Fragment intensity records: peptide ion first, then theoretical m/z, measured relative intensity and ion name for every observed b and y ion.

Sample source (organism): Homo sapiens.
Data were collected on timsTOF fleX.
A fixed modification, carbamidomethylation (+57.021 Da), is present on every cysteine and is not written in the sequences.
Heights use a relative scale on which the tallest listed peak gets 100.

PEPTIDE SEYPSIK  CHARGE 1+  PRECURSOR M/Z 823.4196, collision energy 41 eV
380.145	37	b3
444.282	30	y4
477.198	100	b4
564.230	24	b5
607.345	57	y5
677.314	34	b6

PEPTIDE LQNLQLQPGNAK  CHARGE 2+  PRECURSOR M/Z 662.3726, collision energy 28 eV
242.150	63	b2
356.193	99	b3
389.214	61	y4
469.277	35	b4
486.267	100	y5
597.336	61	b5
614.326	62	y6
710.420	69	b6
727.410	79	y7
838.478	60	b7
855.468	69	y8
935.531	23	b8
968.552	11	y9
1082.595	56	y10

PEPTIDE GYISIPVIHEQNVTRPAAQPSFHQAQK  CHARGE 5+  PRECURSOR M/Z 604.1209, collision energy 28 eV
334.176	78	b3
471.743	70	y8^2
474.267	63	y4
611.326	30	y5
783.910	83	y14^2
845.426	63	y7
854.462	100	b15^2
942.479	63	y8
1109.599	10	b10

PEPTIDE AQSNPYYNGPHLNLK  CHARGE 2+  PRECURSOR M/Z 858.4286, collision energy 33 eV
287.135	100	b3
374.240	81	y3
487.324	15	y4
892.500	74	y8
1315.679	58	y11